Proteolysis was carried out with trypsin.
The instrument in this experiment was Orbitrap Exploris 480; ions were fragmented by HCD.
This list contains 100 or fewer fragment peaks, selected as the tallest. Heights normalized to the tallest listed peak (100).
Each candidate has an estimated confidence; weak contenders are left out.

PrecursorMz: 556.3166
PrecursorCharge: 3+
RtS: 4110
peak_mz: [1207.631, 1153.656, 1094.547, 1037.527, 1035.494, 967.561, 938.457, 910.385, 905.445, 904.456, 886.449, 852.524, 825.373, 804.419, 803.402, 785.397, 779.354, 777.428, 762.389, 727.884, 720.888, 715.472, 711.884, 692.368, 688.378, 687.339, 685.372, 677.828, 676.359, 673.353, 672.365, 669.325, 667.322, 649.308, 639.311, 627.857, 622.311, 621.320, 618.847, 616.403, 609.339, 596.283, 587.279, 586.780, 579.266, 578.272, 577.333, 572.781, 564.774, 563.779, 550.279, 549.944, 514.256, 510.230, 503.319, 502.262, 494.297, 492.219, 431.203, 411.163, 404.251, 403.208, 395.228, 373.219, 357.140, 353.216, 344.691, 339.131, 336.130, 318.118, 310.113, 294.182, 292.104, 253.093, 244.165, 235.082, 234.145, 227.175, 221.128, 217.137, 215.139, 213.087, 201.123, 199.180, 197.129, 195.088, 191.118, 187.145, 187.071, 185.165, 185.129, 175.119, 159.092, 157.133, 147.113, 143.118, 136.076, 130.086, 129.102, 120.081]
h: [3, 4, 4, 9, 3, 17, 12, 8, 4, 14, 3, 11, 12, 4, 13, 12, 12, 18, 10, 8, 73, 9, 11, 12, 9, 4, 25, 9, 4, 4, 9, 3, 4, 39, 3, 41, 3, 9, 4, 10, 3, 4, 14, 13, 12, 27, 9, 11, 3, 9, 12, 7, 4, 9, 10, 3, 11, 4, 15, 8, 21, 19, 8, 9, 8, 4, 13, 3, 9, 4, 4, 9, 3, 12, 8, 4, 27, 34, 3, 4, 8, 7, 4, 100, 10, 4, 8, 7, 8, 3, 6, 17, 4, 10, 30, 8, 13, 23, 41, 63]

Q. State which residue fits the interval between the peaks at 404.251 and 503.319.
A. With a residue mass of 99.068, valine (V) matches the gap of 99.068.

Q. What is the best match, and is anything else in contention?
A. LLADTSVDHVIVGLSK, 0.99

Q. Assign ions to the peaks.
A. 199.180 a2 | 720.888 y14++ | 627.857 y12++ | 129.102 y1-H2O | 227.175 b2 | 147.113 y1 | 234.145 y2 | 685.372 y13++ | 130.086 y1-NH3 | 404.251 y4 | 777.428 y15++ | 967.561 y9 | 711.884 y14-H2O++ | 852.524 y8 | 503.319 y5 | 616.403 y6 | 715.472 y7 | 577.333 y11++ | 395.228 b4-H2O | 1153.656 y11 | 676.359 y13-H2O++ | 618.847 y12-H2O++

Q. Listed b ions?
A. b2.